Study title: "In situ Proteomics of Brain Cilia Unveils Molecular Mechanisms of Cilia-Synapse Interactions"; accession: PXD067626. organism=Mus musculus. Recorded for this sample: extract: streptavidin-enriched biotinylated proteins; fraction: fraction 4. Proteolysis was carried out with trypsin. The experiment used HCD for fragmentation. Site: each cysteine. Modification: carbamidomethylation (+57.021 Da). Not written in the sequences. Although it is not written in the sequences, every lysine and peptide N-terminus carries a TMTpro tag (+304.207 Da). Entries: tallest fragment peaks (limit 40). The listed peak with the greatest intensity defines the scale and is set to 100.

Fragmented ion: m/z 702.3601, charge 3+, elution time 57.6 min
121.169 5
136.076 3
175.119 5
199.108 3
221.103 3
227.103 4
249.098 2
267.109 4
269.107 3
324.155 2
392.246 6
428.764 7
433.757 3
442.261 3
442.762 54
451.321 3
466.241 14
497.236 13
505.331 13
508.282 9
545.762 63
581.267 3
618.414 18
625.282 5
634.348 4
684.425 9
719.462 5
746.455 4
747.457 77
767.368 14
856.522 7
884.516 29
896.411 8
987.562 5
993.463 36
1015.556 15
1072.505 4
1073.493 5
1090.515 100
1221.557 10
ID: SIIEHMPPESVDQYR
Posterior probability: 99%
Mods: only the fixed ones; Molecular formula: C86[13C]7H146N22[15N]2O29S; Explained intensity: 93%; Cleavages seen: 12 of 14; Protein match: Exportin-2 (Cse1l, Q9ERK4); Residues: 753-767; Species: Mus musculus; Measured neutral mass: 2104.058 Da
What each peak is:
| m/z | ion |
|---|---|
| 1090.515 | y9 |
| 747.457 | b4 |
| 545.762 | y9++ |
| 442.762 | b5++ |
| 993.463 | y8 |
| 884.516 | b5 |
| 618.414 | b3 |
| 1015.556 | b6 |
| 767.368 | y6 |
| 466.241 | y3 |
| 497.236 | y8++ |
| 505.331 | b2 |
| 1221.557 | y10 |
| 508.282 | b6++ |
| 896.411 | y7 |
| 856.522 | a5 |
| 392.246 | b1 |
| 987.562 | a6 |
| 175.119 | y1 |
| 625.282 | PPESVD internal |
| 719.462 | a4 |
| 1073.493 | y9-NH3 |
| 267.109 | EH internal |
| 1072.505 | y9-H2O |
| 227.103 | PE internal |
| 136.076 | imm. Y |
| 581.267 | y4 |
| 433.757 | b5-H2O++ |
| 199.108 | PE-CO internal |
| 269.107 | HM internal |
| 324.155 | PPE internal |
| 249.098 | EH-H2O internal |